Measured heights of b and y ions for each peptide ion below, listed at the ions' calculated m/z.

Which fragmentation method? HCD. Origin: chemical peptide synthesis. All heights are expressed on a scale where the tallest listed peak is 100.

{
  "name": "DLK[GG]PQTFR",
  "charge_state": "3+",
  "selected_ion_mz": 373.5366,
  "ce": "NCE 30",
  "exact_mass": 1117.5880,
  "peak_list": [
  {"mz": 175.119, "int": 58.0, "label": "y1+"},
  {"mz": 229.118, "int": 18.0, "label": "b2+"},
  {"mz": 236.132, "int": 6.0, "label": "b3++"},
  {"mz": 322.187, "int": 27.0, "label": "y2+"},
  {"mz": 324.677, "int": 53.0, "label": "y5++"},
  {"mz": 423.235, "int": 73.0, "label": "y3+"},
  {"mz": 445.746, "int": 10.0, "label": "y6++"},
  {"mz": 471.256, "int": 40.0, "label": "b3+"},
  {"mz": 551.294, "int": 46.0, "label": "y4+"},
  {"mz": 648.346, "int": 100.0, "label": "y5+"}
]
}

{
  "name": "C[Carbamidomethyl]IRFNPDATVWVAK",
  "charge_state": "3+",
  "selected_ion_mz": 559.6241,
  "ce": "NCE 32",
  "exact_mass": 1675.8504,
  "peak_list": [
  {"mz": 147.113, "int": 15.0, "label": "y1+"},
  {"mz": 159.113, "int": 2.0, "label": "y3++"},
  {"mz": 218.150, "int": 20.0, "label": "y2+"},
  {"mz": 274.122, "int": 2.0, "label": "b2+"},
  {"mz": 317.218, "int": 15.0, "label": "y3+"},
  {"mz": 346.171, "int": 16.0, "label": "b5++"},
  {"mz": 430.223, "int": 13.0, "label": "b3+"},
  {"mz": 452.211, "int": 11.0, "label": "b7++"},
  {"mz": 493.769, "int": 13.0, "label": "y9++"},
  {"mz": 503.298, "int": 35.0, "label": "y4+"},
  {"mz": 577.292, "int": 11.0, "label": "b4+"},
  {"mz": 602.366, "int": 25.0, "label": "y5+"},
  {"mz": 691.334, "int": 100.0, "label": "b5+"},
  {"mz": 703.414, "int": 22.0, "label": "y6+"},
  {"mz": 774.451, "int": 33.0, "label": "y7+"},
  {"mz": 889.478, "int": 17.0, "label": "y8+"},
  {"mz": 903.414, "int": 14.0, "label": "b7+"},
  {"mz": 974.451, "int": 4.0, "label": "b8+"}
]
}

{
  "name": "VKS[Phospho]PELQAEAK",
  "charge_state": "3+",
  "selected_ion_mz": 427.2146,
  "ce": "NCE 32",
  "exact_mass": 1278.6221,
  "peak_list": [
  {"mz": 147.113, "int": 47.0, "label": "y1+"},
  {"mz": 209.618, "int": 3.0, "label": "y4++"},
  {"mz": 218.150, "int": 99.0, "label": "y2+"},
  {"mz": 228.171, "int": 28.0, "label": "b2+"},
  {"mz": 311.136, "int": 18.0, "label": "b5++"},
  {"mz": 330.190, "int": 7.0, "label": "y6++"},
  {"mz": 347.193, "int": 20.0, "label": "y3+"},
  {"mz": 367.678, "int": 4.0, "label": "b6++"},
  {"mz": 395.169, "int": 11.0, "label": "b3+"},
  {"mz": 418.230, "int": 100.0, "label": "y4+"},
  {"mz": 443.237, "int": 6.0, "label": "y8++"},
  {"mz": 546.288, "int": 49.0, "label": "y5+"},
  {"mz": 590.784, "int": 6.0, "label": "y10++"},
  {"mz": 621.264, "int": 43.0, "label": "b5+"},
  {"mz": 659.372, "int": 28.0, "label": "y6+"},
  {"mz": 788.415, "int": 3.0, "label": "y7+"},
  {"mz": 885.468, "int": 14.0, "label": "y8+"}
]
}

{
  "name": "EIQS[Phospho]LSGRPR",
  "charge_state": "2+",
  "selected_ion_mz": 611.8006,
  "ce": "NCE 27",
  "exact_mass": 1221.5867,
  "peak_list": [
  {"mz": 175.119, "int": 27.0, "label": "y1+"},
  {"mz": 272.172, "int": 100.0, "label": "y2+"},
  {"mz": 343.209, "int": 37.0, "label": "y6++"},
  {"mz": 426.708, "int": 16.0, "label": "y7++"},
  {"mz": 485.294, "int": 31.0, "label": "y4+"},
  {"mz": 572.326, "int": 96.0, "label": "y5+"},
  {"mz": 685.410, "int": 19.0, "label": "y6+"},
  {"mz": 951.430, "int": 20.0, "label": "b8+"}
]
}

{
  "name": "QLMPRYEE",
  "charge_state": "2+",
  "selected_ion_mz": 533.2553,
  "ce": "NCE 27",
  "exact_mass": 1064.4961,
  "peak_list": [
  {"mz": 148.060, "int": 9.0, "label": "y1+"},
  {"mz": 242.150, "int": 17.0, "label": "b2+"},
  {"mz": 347.164, "int": 23.0, "label": "y5++"},
  {"mz": 373.190, "int": 8.0, "label": "b3+"},
  {"mz": 412.684, "int": 8.0, "label": "y6++"},
  {"mz": 459.729, "int": 2.0, "label": "b7++"},
  {"mz": 596.267, "int": 7.0, "label": "y4+"},
  {"mz": 693.320, "int": 100.0, "label": "y5+"},
  {"mz": 789.408, "int": 2.0, "label": "b6+"},
  {"mz": 824.361, "int": 56.0, "label": "y6+"},
  {"mz": 918.450, "int": 1.0, "label": "b7+"},
  {"mz": 937.445, "int": 7.0, "label": "y7+"}
]
}

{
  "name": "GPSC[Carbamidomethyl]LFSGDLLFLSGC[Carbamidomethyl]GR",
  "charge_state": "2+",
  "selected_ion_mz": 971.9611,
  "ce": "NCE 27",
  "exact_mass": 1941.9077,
  "peak_list": [
  {"mz": 155.081, "int": 2.9, "label": "b2+"},
  {"mz": 175.119, "int": 2.9, "label": "y1+"},
  {"mz": 232.140, "int": 5.9, "label": "y2+"},
  {"mz": 242.114, "int": 4.4, "label": "b3+"},
  {"mz": 392.171, "int": 2.9, "label": "y3+"},
  {"mz": 402.144, "int": 11.8, "label": "b4+"},
  {"mz": 449.193, "int": 26.5, "label": "y4+"},
  {"mz": 515.228, "int": 25.0, "label": "b5+"},
  {"mz": 536.225, "int": 61.8, "label": "y5+"},
  {"mz": 649.309, "int": 42.7, "label": "y6+"},
  {"mz": 662.297, "int": 25.0, "label": "b6+"},
  {"mz": 749.329, "int": 10.3, "label": "b7+"},
  {"mz": 796.377, "int": 66.2, "label": "y7+"},
  {"mz": 851.408, "int": 7.4, "label": "y15++"},
  {"mz": 909.461, "int": 32.3, "label": "y8+"},
  {"mz": 921.377, "int": 13.2, "label": "b9+"},
  {"mz": 1022.545, "int": 26.5, "label": "y9+"},
  {"mz": 1034.461, "int": 7.4, "label": "b10+"},
  {"mz": 1137.572, "int": 17.7, "label": "y10+"},
  {"mz": 1147.545, "int": 14.7, "label": "b11+"},
  {"mz": 1194.594, "int": 61.8, "label": "y11+"},
  {"mz": 1281.626, "int": 100.0, "label": "y12+"},
  {"mz": 1294.614, "int": 10.3, "label": "b12+"},
  {"mz": 1407.698, "int": 11.8, "label": "b13+"},
  {"mz": 1428.694, "int": 88.2, "label": "y13+"},
  {"mz": 1494.730, "int": 2.9, "label": "b14+"},
  {"mz": 1541.778, "int": 22.1, "label": "y14+"},
  {"mz": 1788.841, "int": 2.9, "label": "y16+"}
]
}

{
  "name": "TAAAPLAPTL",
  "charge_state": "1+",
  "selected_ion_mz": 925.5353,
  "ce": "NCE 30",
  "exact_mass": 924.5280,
  "peak_list": [
  {"mz": 173.092, "int": 11.0, "label": "b2+"},
  {"mz": 233.150, "int": 13.0, "label": "y2+"},
  {"mz": 244.129, "int": 37.0, "label": "b3+"},
  {"mz": 315.166, "int": 36.0, "label": "b4+"},
  {"mz": 330.202, "int": 100.0, "label": "y3+"},
  {"mz": 401.239, "int": 35.0, "label": "y4+"},
  {"mz": 412.219, "int": 13.0, "label": "b5+"},
  {"mz": 525.303, "int": 56.0, "label": "b6+"},
  {"mz": 596.340, "int": 33.0, "label": "b7+"},
  {"mz": 611.376, "int": 52.0, "label": "y6+"},
  {"mz": 682.413, "int": 10.0, "label": "y7+"}
]
}

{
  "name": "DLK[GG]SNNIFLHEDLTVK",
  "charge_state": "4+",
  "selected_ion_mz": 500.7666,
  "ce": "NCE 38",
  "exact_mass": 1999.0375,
  "peak_list": [
  {"mz": 147.113, "int": 68.0, "label": "y1+"},
  {"mz": 229.118, "int": 23.0, "label": "b2+"},
  {"mz": 246.181, "int": 30.0, "label": "y2+"},
  {"mz": 347.229, "int": 11.0, "label": "y3+"},
  {"mz": 421.224, "int": 100.0, "label": "y7++"},
  {"mz": 460.313, "int": 21.0, "label": "y4+"},
  {"mz": 471.256, "int": 23.0, "label": "b3+"},
  {"mz": 477.766, "int": 32.0, "label": "y8++"},
  {"mz": 551.301, "int": 40.0, "label": "y9++"},
  {"mz": 575.340, "int": 23.0, "label": "y5+"},
  {"mz": 607.843, "int": 10.0, "label": "y10++"},
  {"mz": 664.864, "int": 4.0, "label": "y11++"},
  {"mz": 672.331, "int": 8.0, "label": "b5+"},
  {"mz": 704.383, "int": 50.0, "label": "y6+"},
  {"mz": 713.360, "int": 4.0, "label": "b11++"},
  {"mz": 721.886, "int": 3.0, "label": "y12++"},
  {"mz": 765.402, "int": 8.0, "label": "y13++"},
  {"mz": 786.374, "int": 11.0, "label": "b6+"},
  {"mz": 841.441, "int": 73.0, "label": "y7+"},
  {"mz": 954.525, "int": 22.0, "label": "y8+"},
  {"mz": 1101.594, "int": 18.0, "label": "y9+"}
]
}

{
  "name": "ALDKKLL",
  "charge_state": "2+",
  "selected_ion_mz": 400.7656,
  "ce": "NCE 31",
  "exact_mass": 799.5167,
  "peak_list": [
  {"mz": 132.102, "int": 52.1, "label": "y1+"},
  {"mz": 185.128, "int": 41.5, "label": "b2+"},
  {"mz": 245.186, "int": 13.8, "label": "y2+"},
  {"mz": 251.192, "int": 3.2, "label": "y4++"},
  {"mz": 300.155, "int": 11.7, "label": "b3+"},
  {"mz": 308.705, "int": 16.0, "label": "y5++"},
  {"mz": 335.218, "int": 6.4, "label": "b6++"},
  {"mz": 365.247, "int": 59.6, "label": "y6++"},
  {"mz": 373.281, "int": 63.8, "label": "y3+"},
  {"mz": 428.250, "int": 8.5, "label": "b4+"},
  {"mz": 501.376, "int": 42.6, "label": "y4+"},
  {"mz": 556.345, "int": 24.5, "label": "b5+"},
  {"mz": 616.403, "int": 100.0, "label": "y5+"},
  {"mz": 669.429, "int": 21.3, "label": "b6+"},
  {"mz": 729.487, "int": 13.8, "label": "y6+"}
]
}

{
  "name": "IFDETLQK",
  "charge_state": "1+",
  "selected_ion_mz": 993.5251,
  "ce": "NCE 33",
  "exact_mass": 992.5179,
  "peak_list": [
  {"mz": 147.113, "int": 18.2, "label": "y1+"},
  {"mz": 261.160, "int": 33.3, "label": "b2+"},
  {"mz": 275.171, "int": 84.9, "label": "y2+"},
  {"mz": 376.187, "int": 97.0, "label": "b3+"},
  {"mz": 388.255, "int": 98.5, "label": "y3+"},
  {"mz": 489.303, "int": 86.4, "label": "y4+"},
  {"mz": 505.229, "int": 40.9, "label": "b4+"},
  {"mz": 606.277, "int": 100.0, "label": "b5+"},
  {"mz": 618.346, "int": 43.9, "label": "y5+"},
  {"mz": 719.361, "int": 30.3, "label": "b6+"},
  {"mz": 733.373, "int": 53.0, "label": "y6+"},
  {"mz": 847.420, "int": 10.6, "label": "b7+"},
  {"mz": 880.441, "int": 34.8, "label": "y7+"}
]
}

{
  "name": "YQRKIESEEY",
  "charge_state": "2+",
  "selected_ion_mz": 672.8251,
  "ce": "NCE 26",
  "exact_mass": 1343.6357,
  "peak_list": [
  {"mz": 182.081, "int": 7.0, "label": "y1+"},
  {"mz": 292.129, "int": 4.0, "label": "b2+"},
  {"mz": 311.124, "int": 7.0, "label": "y2+"},
  {"mz": 409.730, "int": 1.0, "label": "b6++"},
  {"mz": 440.166, "int": 2.0, "label": "y3+"},
  {"mz": 448.230, "int": 3.0, "label": "b3+"},
  {"mz": 453.246, "int": 3.0, "label": "b7++"},
  {"mz": 517.767, "int": 21.0, "label": "b8++"},
  {"mz": 527.198, "int": 5.0, "label": "y4+"},
  {"mz": 576.325, "int": 5.0, "label": "b4+"},
  {"mz": 582.288, "int": 100.0, "label": "b9++"},
  {"mz": 591.293, "int": 16.0, "label": "y9++"},
  {"mz": 656.241, "int": 3.0, "label": "y5+"},
  {"mz": 689.409, "int": 15.0, "label": "b5+"},
  {"mz": 769.325, "int": 2.0, "label": "y6+"},
  {"mz": 818.452, "int": 18.0, "label": "b6+"},
  {"mz": 897.420, "int": 3.0, "label": "y7+"},
  {"mz": 905.484, "int": 4.0, "label": "b7+"},
  {"mz": 1034.526, "int": 19.0, "label": "b8+"},
  {"mz": 1053.521, "int": 5.0, "label": "y8+"},
  {"mz": 1163.569, "int": 5.0, "label": "b9+"}
]
}

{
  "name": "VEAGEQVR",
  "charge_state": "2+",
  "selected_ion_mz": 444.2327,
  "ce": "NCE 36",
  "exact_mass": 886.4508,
  "peak_list": [
  {"mz": 175.119, "int": 28.0, "label": "y1+"},
  {"mz": 229.118, "int": 24.0, "label": "b2+"},
  {"mz": 274.187, "int": 5.0, "label": "y2+"},
  {"mz": 300.155, "int": 4.0, "label": "b3+"},
  {"mz": 402.246, "int": 16.0, "label": "y3+"},
  {"mz": 588.310, "int": 31.0, "label": "y5+"},
  {"mz": 659.347, "int": 100.0, "label": "y6+"},
  {"mz": 788.390, "int": 32.0, "label": "y7+"}
]
}

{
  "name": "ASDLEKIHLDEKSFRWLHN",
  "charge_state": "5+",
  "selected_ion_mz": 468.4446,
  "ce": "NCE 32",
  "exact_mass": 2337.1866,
  "peak_list": [
  {"mz": 133.061, "int": 67.0, "label": "y1+"},
  {"mz": 159.076, "int": 41.0, "label": "b2+"},
  {"mz": 270.120, "int": 61.0, "label": "y2+"},
  {"mz": 274.103, "int": 12.0, "label": "b3+"},
  {"mz": 383.204, "int": 10.0, "label": "y3+"},
  {"mz": 406.212, "int": 11.0, "label": "y9+++"},
  {"mz": 480.246, "int": 39.0, "label": "y7++"},
  {"mz": 482.249, "int": 12.0, "label": "y11+++"},
  {"mz": 527.936, "int": 31.0, "label": "y12+++"},
  {"mz": 544.293, "int": 29.0, "label": "y8++"},
  {"mz": 561.793, "int": 17.0, "label": "b10++"},
  {"mz": 565.630, "int": 19.0, "label": "y13+++"},
  {"mz": 569.283, "int": 20.0, "label": "y4+"},
  {"mz": 608.329, "int": 59.0, "label": "y14+++"},
  {"mz": 608.815, "int": 40.0, "label": "y9++"},
  {"mz": 651.343, "int": 78.0, "label": "y15+++"},
  {"mz": 666.328, "int": 68.0, "label": "y10++"},
  {"mz": 689.037, "int": 38.0, "label": "y16+++"},
  {"mz": 690.362, "int": 19.0, "label": "b12++"},
  {"mz": 722.870, "int": 68.0, "label": "y11++"},
  {"mz": 725.384, "int": 29.0, "label": "y5+"},
  {"mz": 727.380, "int": 26.0, "label": "y17+++"},
  {"mz": 791.400, "int": 100.0, "label": "y12++"},
  {"mz": 847.942, "int": 34.0, "label": "y13++"},
  {"mz": 911.989, "int": 13.0, "label": "y14++"},
  {"mz": 959.485, "int": 33.0, "label": "y7+"}
]
}